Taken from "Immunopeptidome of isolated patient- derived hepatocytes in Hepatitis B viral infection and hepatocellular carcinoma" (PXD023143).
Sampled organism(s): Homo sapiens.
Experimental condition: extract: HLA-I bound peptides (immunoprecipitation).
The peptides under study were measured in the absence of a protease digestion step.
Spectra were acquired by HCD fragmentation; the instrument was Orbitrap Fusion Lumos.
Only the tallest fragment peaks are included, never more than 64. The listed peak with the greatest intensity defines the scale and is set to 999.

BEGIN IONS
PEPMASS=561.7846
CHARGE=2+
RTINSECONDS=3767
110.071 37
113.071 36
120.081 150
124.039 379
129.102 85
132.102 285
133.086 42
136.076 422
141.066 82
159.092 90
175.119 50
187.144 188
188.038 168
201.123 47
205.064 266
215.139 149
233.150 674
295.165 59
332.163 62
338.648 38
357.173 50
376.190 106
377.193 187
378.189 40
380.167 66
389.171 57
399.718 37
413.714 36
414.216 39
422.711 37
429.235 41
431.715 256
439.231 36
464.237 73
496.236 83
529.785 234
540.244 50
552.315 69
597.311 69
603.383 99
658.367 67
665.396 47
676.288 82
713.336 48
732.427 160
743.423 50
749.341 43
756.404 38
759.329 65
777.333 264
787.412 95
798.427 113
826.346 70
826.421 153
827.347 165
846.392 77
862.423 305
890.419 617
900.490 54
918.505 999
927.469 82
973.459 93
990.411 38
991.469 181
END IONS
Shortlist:
  GM(ox)WERTLTI: 0.50
  GM(ox)WERTITI: 0.50
Interpreted peaks (best match):
y_1: 132.102
b_2-CH4SO: 141.066
imm(W): 159.092
b_2: 205.064
y_2-H2O: 215.139
y_2: 233.150
b_5^2: 338.648
b_6-H2O^2: 380.167
b_6^2: 389.171
b_8^2: 496.236
p-CH4SO^2: 529.785
y_5: 603.383
b_5: 676.288
b_6-CH4SO: 713.336
y_6: 732.427
a_6: 749.341
b_6-H2O: 759.329
b_6: 777.333
b_7-CH4SO: 826.421
a_7: 862.423
b_7: 890.419
y_7-H2O: 900.490
y_7: 918.505
b_8-CH4SO: 927.469
b_8-H2O: 973.459
b_8: 991.469